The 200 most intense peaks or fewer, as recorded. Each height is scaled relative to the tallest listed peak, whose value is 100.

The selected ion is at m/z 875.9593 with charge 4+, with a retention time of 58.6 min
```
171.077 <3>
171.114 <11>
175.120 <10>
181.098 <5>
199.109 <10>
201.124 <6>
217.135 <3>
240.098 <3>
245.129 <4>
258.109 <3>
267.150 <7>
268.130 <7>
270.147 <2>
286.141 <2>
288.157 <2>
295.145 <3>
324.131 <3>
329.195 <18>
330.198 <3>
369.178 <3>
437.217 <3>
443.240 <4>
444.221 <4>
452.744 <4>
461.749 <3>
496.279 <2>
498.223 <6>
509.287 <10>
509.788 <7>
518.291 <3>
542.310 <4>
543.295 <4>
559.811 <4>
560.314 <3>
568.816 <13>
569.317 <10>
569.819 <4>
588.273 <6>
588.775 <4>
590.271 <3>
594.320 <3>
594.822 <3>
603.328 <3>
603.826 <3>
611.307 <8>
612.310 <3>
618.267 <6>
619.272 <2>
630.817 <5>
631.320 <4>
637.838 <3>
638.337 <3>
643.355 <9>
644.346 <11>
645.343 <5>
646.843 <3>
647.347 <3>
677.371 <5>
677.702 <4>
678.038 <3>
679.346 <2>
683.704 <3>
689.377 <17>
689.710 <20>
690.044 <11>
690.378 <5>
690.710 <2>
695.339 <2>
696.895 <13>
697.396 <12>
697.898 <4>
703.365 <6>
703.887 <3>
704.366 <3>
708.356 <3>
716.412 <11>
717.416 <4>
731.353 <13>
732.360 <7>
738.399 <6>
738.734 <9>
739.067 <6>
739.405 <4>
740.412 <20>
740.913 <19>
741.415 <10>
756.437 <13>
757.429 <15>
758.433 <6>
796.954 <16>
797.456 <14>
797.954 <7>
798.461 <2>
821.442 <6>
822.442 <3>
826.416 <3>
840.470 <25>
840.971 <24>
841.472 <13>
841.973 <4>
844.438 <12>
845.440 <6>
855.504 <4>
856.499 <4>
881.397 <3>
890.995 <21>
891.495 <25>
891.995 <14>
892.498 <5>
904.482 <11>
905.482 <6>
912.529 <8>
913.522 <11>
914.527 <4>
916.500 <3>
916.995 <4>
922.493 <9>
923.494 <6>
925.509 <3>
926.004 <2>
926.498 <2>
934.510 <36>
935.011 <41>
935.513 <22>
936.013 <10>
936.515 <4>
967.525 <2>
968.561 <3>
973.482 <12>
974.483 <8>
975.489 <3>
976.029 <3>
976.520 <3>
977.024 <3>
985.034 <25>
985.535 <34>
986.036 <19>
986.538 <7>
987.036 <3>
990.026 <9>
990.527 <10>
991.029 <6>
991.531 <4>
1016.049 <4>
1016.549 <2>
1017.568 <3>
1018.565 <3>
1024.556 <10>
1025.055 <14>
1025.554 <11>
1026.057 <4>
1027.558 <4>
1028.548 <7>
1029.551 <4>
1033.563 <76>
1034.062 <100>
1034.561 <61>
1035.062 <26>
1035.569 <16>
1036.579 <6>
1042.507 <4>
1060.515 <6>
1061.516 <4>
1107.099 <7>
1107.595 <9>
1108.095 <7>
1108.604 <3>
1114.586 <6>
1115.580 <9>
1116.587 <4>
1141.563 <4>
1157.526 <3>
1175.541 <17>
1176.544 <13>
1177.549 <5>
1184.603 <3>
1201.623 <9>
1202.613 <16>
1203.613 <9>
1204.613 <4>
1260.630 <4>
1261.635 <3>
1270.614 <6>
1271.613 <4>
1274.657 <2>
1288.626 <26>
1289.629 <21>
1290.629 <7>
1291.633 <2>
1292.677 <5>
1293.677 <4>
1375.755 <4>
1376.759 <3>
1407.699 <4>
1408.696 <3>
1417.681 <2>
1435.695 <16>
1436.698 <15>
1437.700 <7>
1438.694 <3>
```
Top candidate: FFGEHLLESDLFPTSTSLSPFYLRPPSFLR - 99%
PTMs: none
Precursor error: +7.6 ppm
Intensity explained: 71%
Bond coverage: 18 of 29
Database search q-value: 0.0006
Source protein: Alpha-crystallin B chain (CRYAB, P02511)
Residues: 27-56
Protein's organism: Homo sapiens
Neutral mass: 3499.808 Da
Specificity: one end was not made by the enzyme
Order not shown by the fragments: G3-H5, P20-R24, P25-L29
Marked peaks: 175.120 -> y1; 716.412 -> y6; 696.895 -> y11++; 740.412 -> y12++; 796.954 -> y13++; 840.470 -> y14++; 890.995 -> y15++; 934.510 -> y16++; 985.034 -> y17++; 1033.563 -> y18++; 689.377 -> y18+++; 1107.099 -> y19++; 738.399 -> y19+++; 295.145 -> b2; 618.267 -> b5; 731.353 -> b6; 844.438 -> b7; 973.482 -> b8; 1060.515 -> b9; 1175.541 -> b10; 588.273 -> b10++; 1288.626 -> b11; 1435.695 -> b12; 1375.755 -> y11-NH3; 925.509 -> y16-H2O++; 976.029 -> y17-H2O++; 976.520 -> y17-NH3++; 1024.556 -> y18-H2O++; 1025.055 -> y18-NH3++; 1042.507 -> b9-H2O; 1157.526 -> b10-H2O; 1270.614 -> b11-H2O; 1417.681 -> b12-H2O; 267.150 -> a2; 590.271 -> a5; 1260.630 -> a11; 1407.699 -> a12; 171.114 -> int(PT-CO); 181.098 -> int(PT-H2O); 199.109 -> int(PT); 201.124 -> int(SL); 217.135 -> int(FP-CO); 245.129 -> int(FP); 268.130 -> int(PTS-H2O); 270.147 -> int(SLS-H2O); 286.141 -> int(PTS); 288.157 -> int(SLS); 324.131 -> int(GEH); 437.217 -> int(GEHL); 588.775 -> b10++ isotope; 619.272 -> b5 isotope; 689.710 -> y18+++ isotope; 690.044 -> y18+++ 2nd isotope; 690.378 -> y18+++ 3rd isotope; 697.396 -> y11++ isotope; 697.898 -> y11++ 2nd isotope; 717.416 -> y6 isotope; 732.360 -> b6 isotope; 738.734 -> y19+++ isotope; 739.067 -> y19+++ 2nd isotope; 739.405 -> y19+++ 3rd isotope; 740.913 -> y12++ isotope; 741.415 -> y12++ 2nd isotope; 797.456 -> y13++ isotope; 797.954 -> y13++ 2nd isotope; 798.461 -> y13++ 3rd isotope; 840.971 -> y14++ isotope; 841.472 -> y14++ 2nd isotope; 841.973 -> y14++ 3rd isotope; 845.440 -> b7 isotope; 891.495 -> y15++ isotope; 891.995 -> y15++ 2nd isotope; 892.498 -> y15++ 3rd isotope; 926.004 -> y16-H2O++ isotope; 926.498 -> y16-H2O++ 2nd isotope; 935.011 -> y16++ isotope; 935.513 -> y16++ 2nd isotope; 936.013 -> y16++ 3rd isotope; 974.483 -> b8 isotope; 975.489 -> b8 2nd isotope; 977.024 -> y17-NH3++ isotope; 985.535 -> y17++ isotope; 986.036 -> y17++ 2nd isotope; 986.538 -> y17++ 3rd isotope; 1025.554 -> y18-NH3++ isotope; 1026.057 -> y18-NH3++ 2nd isotope; 1034.062 -> y18++ isotope; 1034.561 -> y18++ 2nd isotope; 1035.062 -> y18++ 3rd isotope; 1061.516 -> b9 isotope; 1107.595 -> y19++ isotope; 1108.095 -> y19++ 2nd isotope; 1108.604 -> y19++ 3rd isotope; 1176.544 -> b10 isotope; 1177.549 -> b10 2nd isotope; 1261.635 -> a11 isotope; 1271.613 -> b11-H2O isotope; 1289.629 -> b11 isotope; 1290.629 -> b11 2nd isotope; 1291.633 -> b11 3rd isotope; 1376.759 -> y11-NH3 isotope; 1408.696 -> a12 isotope; 1436.698 -> b12 isotope; 1437.700 -> b12 2nd isotope; 1438.694 -> b12 3rd isotope

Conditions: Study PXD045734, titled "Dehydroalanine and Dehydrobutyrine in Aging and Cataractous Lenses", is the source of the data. The sample material stems from Homo sapiens. Experimental condition: material: lens fiber cells; extract: urea-insoluble fraction; lens region: inner nucleus. Proteins were digested with trypsin. Fragment spectra were generated by HCD and measured on Q Exactive.